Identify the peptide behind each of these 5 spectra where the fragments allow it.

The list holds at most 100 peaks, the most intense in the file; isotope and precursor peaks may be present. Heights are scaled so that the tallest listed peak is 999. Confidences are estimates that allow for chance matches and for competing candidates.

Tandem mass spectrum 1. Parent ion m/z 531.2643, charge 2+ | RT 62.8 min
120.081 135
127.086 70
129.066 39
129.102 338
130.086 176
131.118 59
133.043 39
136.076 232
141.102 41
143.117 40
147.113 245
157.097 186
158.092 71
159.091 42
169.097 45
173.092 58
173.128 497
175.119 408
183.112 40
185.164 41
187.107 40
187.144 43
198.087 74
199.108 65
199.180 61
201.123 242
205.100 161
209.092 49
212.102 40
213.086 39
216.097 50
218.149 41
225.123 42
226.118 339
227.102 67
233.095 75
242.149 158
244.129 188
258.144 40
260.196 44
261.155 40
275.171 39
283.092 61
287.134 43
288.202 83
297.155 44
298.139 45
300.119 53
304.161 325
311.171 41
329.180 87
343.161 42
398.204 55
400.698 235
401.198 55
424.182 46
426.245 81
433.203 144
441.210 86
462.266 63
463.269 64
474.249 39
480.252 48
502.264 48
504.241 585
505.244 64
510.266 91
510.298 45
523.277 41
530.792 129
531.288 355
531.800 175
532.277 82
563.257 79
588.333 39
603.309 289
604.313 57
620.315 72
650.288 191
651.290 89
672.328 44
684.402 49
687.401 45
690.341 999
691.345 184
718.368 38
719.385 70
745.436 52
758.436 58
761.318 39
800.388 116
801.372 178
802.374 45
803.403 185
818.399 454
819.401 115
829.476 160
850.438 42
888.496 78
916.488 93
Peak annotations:
175.119 y(1) +R
304.161 y(2) +E
433.203 y(3) +E
504.241 y(4) +A
603.309 y(5) +V
690.341 y(6) +S
818.399 y(7) +Q
244.129 b(2) +(+43.01)-SL
158.092 y(1)-NH3
287.134 y(2)-NH3
672.328 y(6)-H2O
800.388 y(7)-H2O
801.372 y(7)-NH3
400.698 y(7)-H2O²⁺
226.118 b(2)-H2O
441.210 b(4)-H2O
169.097 internal SV-H2O
187.107 internal SV
198.087 internal QS-H2O
216.097 internal QS
242.149 internal LQ
258.144 internal SVA
311.171 internal LQS-H2O
329.180 internal LQS
401.198 y(7)-H2O²⁺ M+1
505.244 y(4) M+1
604.313 y(5) M+1
691.345 y(6) M+1
802.374 y(7)-NH3 M+1
819.401 y(7) M+1
Plausible peptides:
1) (+43.01)-SLQSVAEER - 85%

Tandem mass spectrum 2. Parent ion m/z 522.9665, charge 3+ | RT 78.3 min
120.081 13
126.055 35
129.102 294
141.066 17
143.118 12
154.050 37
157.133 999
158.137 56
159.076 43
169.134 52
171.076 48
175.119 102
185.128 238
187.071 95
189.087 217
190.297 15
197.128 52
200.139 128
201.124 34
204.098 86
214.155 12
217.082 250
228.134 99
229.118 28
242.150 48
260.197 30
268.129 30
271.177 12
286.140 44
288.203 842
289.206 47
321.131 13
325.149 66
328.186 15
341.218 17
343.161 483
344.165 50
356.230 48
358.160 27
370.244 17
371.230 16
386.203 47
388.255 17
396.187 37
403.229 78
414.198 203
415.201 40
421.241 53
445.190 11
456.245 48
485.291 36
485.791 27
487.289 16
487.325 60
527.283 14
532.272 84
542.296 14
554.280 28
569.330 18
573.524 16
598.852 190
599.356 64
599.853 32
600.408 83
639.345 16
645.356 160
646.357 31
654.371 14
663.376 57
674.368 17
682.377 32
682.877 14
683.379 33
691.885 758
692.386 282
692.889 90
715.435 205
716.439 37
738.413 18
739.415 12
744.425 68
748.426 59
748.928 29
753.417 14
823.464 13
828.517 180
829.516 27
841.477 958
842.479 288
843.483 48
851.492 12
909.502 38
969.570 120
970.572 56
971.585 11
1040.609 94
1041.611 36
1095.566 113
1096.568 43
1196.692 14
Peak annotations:
175.119 y(1) +R
288.203 y(2) +L
403.229 y(3) +D
532.272 y(4) +E
645.356 y(5) +L
744.425 y(6) +V
841.477 y(7) +P
421.241 y(7)²⁺
969.570 y(8) +K
485.291 y(8)²⁺
1040.609 y(9) +A
1196.692 y(10) +K(+27.99)
598.852 y(10)²⁺
663.376 y(11)²⁺ +E
691.885 y(12)²⁺ +G
748.426 y(13)²⁺ +L
185.128 b(2) +AL
242.150 b(3) +G
527.283 b(5) +EK(+27.99)
823.464 b(8) +AKP
271.177 y(2)-NH3
386.203 y(3)-NH3
654.371 y(11)-H2O²⁺
157.133 a(2)
214.155 a(3)
159.076 internal GE-CO
169.134 internal PV-CO
187.071 internal GE
197.128 internal PV
200.139 internal AK
201.124 internal DL-CO
228.134 internal K(+27.99)A
229.118 internal DL
268.129 internal EK(+27.99)-H2O
286.140 internal EK(+27.99)
325.149 internal GEK(+27.99)-H2O
343.161 internal GEK(+27.99)
356.230 internal K(+27.99)AK
358.160 internal LED
414.198 internal GEK(+27.99)A
456.245 internal LGEK(+27.99)
554.280 internal PVLED
158.137 a(2) M+1
289.206 y(2) M+1
344.165 internal GEK(+27.99) M+1
415.201 internal GEK(+27.99)A M+1
485.791 y(8)²⁺ M+1
599.356 y(10)²⁺ M+1
599.853 y(10)²⁺ M+2
646.357 y(5) M+1
692.386 y(12)²⁺ M+1
692.889 y(12)²⁺ M+2
748.928 y(13)²⁺ M+1
842.479 y(7) M+1
843.483 y(7) M+2
970.572 y(8) M+1
1041.611 y(9) M+1
Plausible peptides:
1) ALGEK(+27.99)AKPVLEDLR - 90%

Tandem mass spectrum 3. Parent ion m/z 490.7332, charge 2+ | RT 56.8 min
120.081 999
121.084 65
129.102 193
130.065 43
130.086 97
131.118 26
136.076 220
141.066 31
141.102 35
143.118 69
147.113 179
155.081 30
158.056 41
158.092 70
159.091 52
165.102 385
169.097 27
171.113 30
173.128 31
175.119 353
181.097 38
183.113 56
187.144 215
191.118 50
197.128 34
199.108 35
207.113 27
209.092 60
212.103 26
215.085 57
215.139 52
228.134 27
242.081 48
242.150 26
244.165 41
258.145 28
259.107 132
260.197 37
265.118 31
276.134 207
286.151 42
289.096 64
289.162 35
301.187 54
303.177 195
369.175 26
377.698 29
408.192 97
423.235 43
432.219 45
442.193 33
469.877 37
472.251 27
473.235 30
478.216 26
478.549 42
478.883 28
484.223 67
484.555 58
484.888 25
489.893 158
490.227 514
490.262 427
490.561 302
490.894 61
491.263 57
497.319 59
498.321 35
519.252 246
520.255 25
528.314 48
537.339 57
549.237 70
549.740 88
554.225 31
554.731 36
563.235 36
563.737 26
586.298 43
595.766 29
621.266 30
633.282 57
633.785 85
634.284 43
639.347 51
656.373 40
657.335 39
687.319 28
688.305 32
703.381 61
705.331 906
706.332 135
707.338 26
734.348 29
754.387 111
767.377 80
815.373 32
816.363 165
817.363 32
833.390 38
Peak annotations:
175.119 y(1) +R
303.177 y(2) +Q
432.219 y(3) +E
519.252 y(4) +S
705.331 y(5) +W
833.390 y(6) +Q
276.134 b(2) +FQ
158.092 y(1)-NH3
286.151 y(2)-NH3
687.319 y(5)-H2O
688.305 y(5)-NH3
815.373 y(6)-H2O
816.363 y(6)-NH3
408.192 y(6)-H2O²⁺
259.107 b(2)-NH3
120.081 immonium F
159.091 immonium W
121.084 immonium F M+1
520.255 y(4) M+1
706.332 y(5) M+1
707.338 y(5) M+2
817.363 y(6)-NH3 M+1
Plausible peptides:
1) FQWSEQR - 99%

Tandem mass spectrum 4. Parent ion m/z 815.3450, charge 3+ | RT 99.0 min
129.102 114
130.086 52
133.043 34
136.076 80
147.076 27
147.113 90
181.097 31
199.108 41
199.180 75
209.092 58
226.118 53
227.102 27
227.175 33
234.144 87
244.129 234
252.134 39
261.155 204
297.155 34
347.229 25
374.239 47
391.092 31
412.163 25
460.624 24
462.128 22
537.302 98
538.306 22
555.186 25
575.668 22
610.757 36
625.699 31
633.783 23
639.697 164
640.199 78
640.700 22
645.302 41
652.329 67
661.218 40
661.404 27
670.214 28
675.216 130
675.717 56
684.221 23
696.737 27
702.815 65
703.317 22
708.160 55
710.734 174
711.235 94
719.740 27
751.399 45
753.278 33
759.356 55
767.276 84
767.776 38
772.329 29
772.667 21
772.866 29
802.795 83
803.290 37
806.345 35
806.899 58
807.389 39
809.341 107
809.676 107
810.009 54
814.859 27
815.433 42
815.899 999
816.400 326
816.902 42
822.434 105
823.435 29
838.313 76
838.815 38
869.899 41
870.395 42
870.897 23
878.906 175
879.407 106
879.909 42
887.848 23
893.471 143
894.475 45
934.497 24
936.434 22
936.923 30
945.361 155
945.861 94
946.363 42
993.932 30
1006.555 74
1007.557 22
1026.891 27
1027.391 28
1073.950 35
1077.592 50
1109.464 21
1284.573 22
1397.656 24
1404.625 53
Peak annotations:
147.113 y(1) +K
261.155 y(2) +N
374.239 y(3) +I
537.302 y(4) +Y
652.329 y(5) +D
751.399 y(6) +V
822.434 y(7) +A
893.471 y(8) +A
1006.555 y(9) +L
1077.592 y(10) +A
772.866 y(14)²⁺
878.906 y(16)²⁺ +PD
993.932 y(18)²⁺ +DD
1073.950 y(19)²⁺ +C(+57.02)
1109.464 y(20)²⁺ +A
772.329 y(21)³⁺ +P
227.102 b(2) +EP
129.102 y(1)-H2O
130.086 y(1)-NH3
244.129 y(2)-NH3
869.899 y(16)-H2O²⁺
209.092 b(2)-H2O
555.186 b(5)-H2O
670.214 b(6)-H2O
199.108 a(2)
809.341 p-H2O³⁺
391.092 internal C(+57.02)DD
462.128 internal AC(+57.02)DD
133.043 immonium C(cam)
136.076 immonium Y
538.306 y(4) M+1
772.667 y(21)³⁺ M+1
809.676 p-H2O³⁺ M+1
810.009 p-H2O³⁺ M+2
823.435 y(7) M+1
870.395 y(16)-H2O²⁺ M+1
870.897 y(16)-H2O²⁺ M+2
879.407 y(16)²⁺ M+1
879.909 y(16)²⁺ M+2
894.475 y(8) M+1
1007.557 y(9) M+1
Plausible peptides:
1) EPAC(+57.02)DDPDTEQAALAAVDYINK with a calcium ion in place of two protons (+37.947 Da) (unlocalised) - 90%

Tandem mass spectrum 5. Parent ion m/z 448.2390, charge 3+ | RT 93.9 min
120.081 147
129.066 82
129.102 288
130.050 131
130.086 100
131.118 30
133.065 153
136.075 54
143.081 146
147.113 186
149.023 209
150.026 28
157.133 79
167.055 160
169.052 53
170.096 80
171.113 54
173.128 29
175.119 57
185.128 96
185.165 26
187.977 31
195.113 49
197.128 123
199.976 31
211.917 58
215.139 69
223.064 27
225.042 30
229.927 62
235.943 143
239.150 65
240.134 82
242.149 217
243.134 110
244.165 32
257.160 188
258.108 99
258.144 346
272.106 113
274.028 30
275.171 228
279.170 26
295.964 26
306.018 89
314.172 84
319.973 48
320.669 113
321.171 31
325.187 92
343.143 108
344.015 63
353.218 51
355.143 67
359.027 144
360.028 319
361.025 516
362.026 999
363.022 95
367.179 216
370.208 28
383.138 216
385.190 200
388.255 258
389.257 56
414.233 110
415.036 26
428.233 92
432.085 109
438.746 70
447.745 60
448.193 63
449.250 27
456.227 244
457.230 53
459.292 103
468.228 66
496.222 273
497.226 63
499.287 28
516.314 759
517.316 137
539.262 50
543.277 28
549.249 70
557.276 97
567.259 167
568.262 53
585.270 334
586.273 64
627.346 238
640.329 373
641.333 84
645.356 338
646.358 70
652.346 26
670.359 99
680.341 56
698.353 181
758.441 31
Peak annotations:
147.113 y(1) +K
275.171 y(2) +Q
388.255 y(3) +L
459.292 y(4) +A
516.314 y(5) +G
645.356 y(6) +E
758.441 y(7) +L
272.106 b(2) +C(+39.99)K
385.190 b(3) +L
456.227 b(4) +A
585.270 b(5) +E
698.353 b(6) +L
129.102 y(1)-H2O
130.086 y(1)-NH3
257.160 y(2)-H2O
258.144 y(2)-NH3
499.287 y(5)-NH3
627.346 y(6)-H2O
367.179 b(3)-H2O
567.259 b(5)-H2O
680.341 b(6)-H2O
428.233 a(4)
557.276 a(5)
670.359 a(6)
242.149 internal GAL
258.108 internal EGA
314.172 internal LAE
370.208 internal GALQ
389.257 y(3) M+1
457.230 b(4) M+1
517.316 y(5) M+1
568.262 b(5)-H2O M+1
586.273 b(5) M+1
646.358 y(6) M+1
Plausible peptides:
1) C(+39.99)KLAELEGALQK - 75%

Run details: Sample source (organism): Homo sapiens. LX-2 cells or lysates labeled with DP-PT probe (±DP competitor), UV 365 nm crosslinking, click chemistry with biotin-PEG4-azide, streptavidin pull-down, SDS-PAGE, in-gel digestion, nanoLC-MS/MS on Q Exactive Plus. Digested with trypsin. Ions fragmented via HCD.